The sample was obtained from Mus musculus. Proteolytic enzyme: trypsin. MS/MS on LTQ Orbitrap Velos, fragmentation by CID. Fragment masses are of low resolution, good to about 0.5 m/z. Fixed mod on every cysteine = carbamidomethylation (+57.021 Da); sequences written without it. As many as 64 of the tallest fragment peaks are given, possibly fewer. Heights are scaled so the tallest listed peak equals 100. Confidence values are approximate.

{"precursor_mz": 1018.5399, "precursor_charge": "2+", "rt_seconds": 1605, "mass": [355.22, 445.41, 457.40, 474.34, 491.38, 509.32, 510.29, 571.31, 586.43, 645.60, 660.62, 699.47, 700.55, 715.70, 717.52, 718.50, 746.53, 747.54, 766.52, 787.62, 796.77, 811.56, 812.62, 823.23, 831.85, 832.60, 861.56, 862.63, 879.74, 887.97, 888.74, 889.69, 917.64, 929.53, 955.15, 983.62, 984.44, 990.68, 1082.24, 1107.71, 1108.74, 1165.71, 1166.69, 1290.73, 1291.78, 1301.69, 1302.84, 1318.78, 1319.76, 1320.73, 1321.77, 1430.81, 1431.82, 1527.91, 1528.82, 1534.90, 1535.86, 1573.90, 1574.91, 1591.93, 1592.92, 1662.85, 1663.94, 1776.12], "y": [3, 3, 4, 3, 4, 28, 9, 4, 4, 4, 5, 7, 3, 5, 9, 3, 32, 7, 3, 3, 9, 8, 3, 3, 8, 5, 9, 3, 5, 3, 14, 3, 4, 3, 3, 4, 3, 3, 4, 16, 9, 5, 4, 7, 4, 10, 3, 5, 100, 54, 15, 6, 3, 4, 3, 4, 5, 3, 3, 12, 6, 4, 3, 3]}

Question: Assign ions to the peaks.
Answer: 445.41 (b4), 474.34 (a5), 491.38 (y4-H2O), 509.32 (y4), 510.29 (y4 iso1), 571.31 (b6-H2O), 645.60 (y5), 660.62 (y11(2+)), 699.47 (b7-H2O), 717.52 (b7), 718.50 (b7 iso1), 746.53 (y6), 747.54 (y6 iso1), 796.77 (y14(2+)), 861.56 (y7), 862.63 (y7 iso1), 888.74 (y16(2+)), 929.53 (b9), 990.68 (y8-H2O), 1107.71 (y9), 1108.74 (y9 iso1), 1290.73 (b12), 1291.78 (b12 iso1), 1301.69 (y11-H2O), 1302.84 (y11-H2O iso1), 1319.76 (y11), 1320.73 (y11 iso1), 1430.81 (y12-NH3), 1431.82 (y12-NH3 iso1), 1527.91 (b14), 1528.82 (b14 iso1), 1534.90 (y13), 1535.86 (y13 iso1), 1573.90 (y14-H2O), 1591.93 (y14), 1592.92 (y14 iso1), 1662.85 (y15), 1663.94 (y15 iso1), 1776.12 (y16)

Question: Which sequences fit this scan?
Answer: FILAGSQPDVFDTK(+8.01)PQEK(+8.01) [99%]

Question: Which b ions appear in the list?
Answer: b4, b7, b9, b12 and b14.

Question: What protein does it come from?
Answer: Methylcytosine dioxygenase TET1 (Tet1, Q3URK3), residues 315 to 332.